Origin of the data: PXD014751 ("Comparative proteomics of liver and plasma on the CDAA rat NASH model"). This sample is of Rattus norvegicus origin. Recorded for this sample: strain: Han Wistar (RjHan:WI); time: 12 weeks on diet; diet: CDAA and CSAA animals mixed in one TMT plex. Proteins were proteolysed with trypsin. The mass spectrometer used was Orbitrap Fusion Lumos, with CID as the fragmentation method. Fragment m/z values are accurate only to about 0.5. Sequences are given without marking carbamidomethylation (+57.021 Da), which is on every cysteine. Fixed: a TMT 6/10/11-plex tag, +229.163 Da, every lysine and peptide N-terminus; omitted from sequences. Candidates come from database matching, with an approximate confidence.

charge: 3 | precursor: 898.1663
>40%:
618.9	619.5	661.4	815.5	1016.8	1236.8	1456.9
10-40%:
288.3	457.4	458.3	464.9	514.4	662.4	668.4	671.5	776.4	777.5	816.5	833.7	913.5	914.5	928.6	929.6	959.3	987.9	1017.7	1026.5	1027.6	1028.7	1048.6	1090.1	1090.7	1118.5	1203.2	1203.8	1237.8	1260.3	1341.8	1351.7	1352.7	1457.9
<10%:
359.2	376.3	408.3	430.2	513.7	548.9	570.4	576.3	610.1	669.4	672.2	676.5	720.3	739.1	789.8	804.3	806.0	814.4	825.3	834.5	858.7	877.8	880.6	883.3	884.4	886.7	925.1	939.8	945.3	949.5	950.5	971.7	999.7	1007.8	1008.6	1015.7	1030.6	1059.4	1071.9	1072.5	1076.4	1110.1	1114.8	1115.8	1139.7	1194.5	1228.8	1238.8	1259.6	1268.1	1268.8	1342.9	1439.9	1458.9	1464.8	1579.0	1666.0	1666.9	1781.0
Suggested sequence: EVPIFLVSNLDPLLHDFPELR - high
PTMs: only the fixed ones | Formula: C124[13C]4H199N28[15N]O34 | Monoisotopic mass: 2691.4839 Da | Mass error: -2.5 ppm | Intensity explained: 70% | Bonds covered: 17 of 20 | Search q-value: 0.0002 | Protein: Immunity-related GTPase family M protein (Irgm, Q6AYC2) | Species: Rattus norvegicus | Order not shown by the fragments: P3-I4, P18-E19, L20-R21
Peak labels: 288.3: y2 | 514.4: y4 | 661.4: y5 | 776.4: y6 | 913.5: y7 | 457.4: y7++ | 1026.5: y8 | 1139.7: y9 | 570.4: y9++ | 1236.8: y10 | 618.9: y10++ | 1351.7: y11 | 676.5: y11++ | 1464.8: y12 | 1579.0: y13 | 833.7: y14++ | 883.3: y15++ | 1118.5: y19++ | 359.2: b1 | 668.4: b4 | 815.5: b5 | 928.6: b6 | 464.9: b6++ | 1027.6: b7 | 1114.8: b8 | 1228.8: b9 | 1341.8: b10 | 671.5: b10++ | 1456.9: b11 | 959.3: b15++ | 1016.8: b16++ | 1090.1: b17++ | 1203.2: b19++ | 430.2: a2 | 999.7: a7 | 662.4: y5 M+1 | 669.4: b4 M+1 | 816.5: b5 M+1 | 914.5: y7 M+1 | 929.6: b6 M+1 | 1028.7: b7 M+1 | 1115.8: b8 M+1 | 1237.8: y10 M+1 | 1342.9: b10 M+1 | 1352.7: y11 M+1 | 1457.9: b11 M+1